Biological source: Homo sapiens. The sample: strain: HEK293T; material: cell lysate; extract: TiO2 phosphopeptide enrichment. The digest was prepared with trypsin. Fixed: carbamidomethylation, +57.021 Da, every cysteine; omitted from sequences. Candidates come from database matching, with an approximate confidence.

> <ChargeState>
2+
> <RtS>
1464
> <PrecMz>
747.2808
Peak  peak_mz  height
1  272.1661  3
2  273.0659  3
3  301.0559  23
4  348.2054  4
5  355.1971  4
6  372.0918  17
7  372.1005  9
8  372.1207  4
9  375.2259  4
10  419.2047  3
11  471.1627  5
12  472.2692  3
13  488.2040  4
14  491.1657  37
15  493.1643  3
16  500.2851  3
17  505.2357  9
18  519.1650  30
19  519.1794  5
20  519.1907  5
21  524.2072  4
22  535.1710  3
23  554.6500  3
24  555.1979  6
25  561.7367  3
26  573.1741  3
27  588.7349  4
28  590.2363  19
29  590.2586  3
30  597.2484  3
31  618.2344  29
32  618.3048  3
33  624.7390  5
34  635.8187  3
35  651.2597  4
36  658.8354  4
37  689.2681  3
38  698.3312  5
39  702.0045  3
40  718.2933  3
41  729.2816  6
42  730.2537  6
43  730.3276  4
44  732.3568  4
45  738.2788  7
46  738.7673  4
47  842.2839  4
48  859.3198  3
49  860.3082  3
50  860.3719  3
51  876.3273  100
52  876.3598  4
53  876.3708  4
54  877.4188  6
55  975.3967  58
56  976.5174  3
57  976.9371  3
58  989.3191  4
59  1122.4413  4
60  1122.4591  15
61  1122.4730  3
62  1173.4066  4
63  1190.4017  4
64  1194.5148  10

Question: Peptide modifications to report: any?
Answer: Yes, this peptide has phosphorylation on Y2 and phosphorylation on Y7.

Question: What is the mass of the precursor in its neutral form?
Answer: The calculation (m/z − 1.00728) × 2 returns 1492.547 Da.

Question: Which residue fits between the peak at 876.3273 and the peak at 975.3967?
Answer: The separation is 99.0694, consistent with valine (V) at residue mass 99.0684.

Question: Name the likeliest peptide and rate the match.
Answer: GY(+79.97)AFVQY(+79.97)SNER [0.99]

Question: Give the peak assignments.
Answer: y6 at 876.33, y7 at 975.40, b4 at 519.17, b5 at 618.23, b2 at 301.06, a5 at 590.24, b3 at 372.09, y8 at 1122.46, y4 at 505.24, prec-H2O²⁺ at 738.28, y5-H2O at 730.25, internal-VQY(+79.97) at 471.16, y7²⁺ at 488.20, y9-NH3²⁺ at 588.73, prec-NH3²⁺ at 738.77, b7 at 989.32, b9 at 1190.40, y9²⁺ at 597.25, y8²⁺ at 561.74, internal-QY(+79.97)SN at 573.17, a2 at 273.07

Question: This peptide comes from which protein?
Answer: RNA-binding protein Raly (RALY, Q9UKM9), residues 56 to 66.

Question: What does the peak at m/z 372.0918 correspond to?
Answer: The peak at m/z 372.0918 comes from b3, that is, the first 3 residues (GYA), charge 1+.

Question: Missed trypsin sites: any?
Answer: Count: 0.

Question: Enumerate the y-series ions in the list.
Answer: y4, y6, y7, y8 and y9.